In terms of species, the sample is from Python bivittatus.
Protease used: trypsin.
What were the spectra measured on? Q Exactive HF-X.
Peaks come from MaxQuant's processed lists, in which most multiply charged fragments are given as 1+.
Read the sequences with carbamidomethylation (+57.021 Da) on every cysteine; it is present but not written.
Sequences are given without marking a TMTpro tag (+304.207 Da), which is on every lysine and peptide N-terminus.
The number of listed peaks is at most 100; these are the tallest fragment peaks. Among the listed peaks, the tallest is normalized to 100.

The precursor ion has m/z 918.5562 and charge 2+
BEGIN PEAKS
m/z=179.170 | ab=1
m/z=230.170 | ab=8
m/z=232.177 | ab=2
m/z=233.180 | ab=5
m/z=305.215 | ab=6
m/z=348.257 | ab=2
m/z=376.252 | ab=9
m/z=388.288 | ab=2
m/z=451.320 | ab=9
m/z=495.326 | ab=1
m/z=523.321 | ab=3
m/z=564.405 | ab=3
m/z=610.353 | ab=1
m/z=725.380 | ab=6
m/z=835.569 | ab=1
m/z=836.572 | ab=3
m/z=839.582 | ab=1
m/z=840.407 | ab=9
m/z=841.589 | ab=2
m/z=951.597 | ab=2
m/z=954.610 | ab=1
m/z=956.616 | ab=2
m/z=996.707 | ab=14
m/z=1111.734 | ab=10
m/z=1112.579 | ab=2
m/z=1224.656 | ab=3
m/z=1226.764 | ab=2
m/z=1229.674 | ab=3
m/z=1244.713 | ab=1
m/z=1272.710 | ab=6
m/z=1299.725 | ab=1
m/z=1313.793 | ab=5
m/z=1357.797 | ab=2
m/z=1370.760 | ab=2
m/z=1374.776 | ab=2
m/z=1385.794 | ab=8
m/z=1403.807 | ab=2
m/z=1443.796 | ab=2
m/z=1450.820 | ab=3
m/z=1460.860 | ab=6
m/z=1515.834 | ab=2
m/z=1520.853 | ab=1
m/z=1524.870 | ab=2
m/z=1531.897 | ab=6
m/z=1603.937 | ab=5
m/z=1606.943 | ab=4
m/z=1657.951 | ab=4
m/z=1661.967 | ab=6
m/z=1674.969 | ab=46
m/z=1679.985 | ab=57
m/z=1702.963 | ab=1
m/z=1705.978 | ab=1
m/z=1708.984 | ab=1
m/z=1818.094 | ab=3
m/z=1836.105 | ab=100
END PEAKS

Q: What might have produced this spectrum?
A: AFSDDKLK
Confidence in the match: 0.99

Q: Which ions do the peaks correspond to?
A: prec 1836.11, y3 996.71, y4 1111.73, b1 376.25, b5 840.41, y1 451.32, b7 1385.79, y7 1460.86, b6 1272.71, b4 725.38, whole tag 305.22, y6 1313.79, b2 523.32, y2 564.41, a1 348.26, a7 1357.80, y5 1226.76, b3 610.35, a6 1244.71, a2 495.33

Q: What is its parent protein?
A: Transgelin (TAGLN2, A0A9F2R9M1), residues 161 to 168.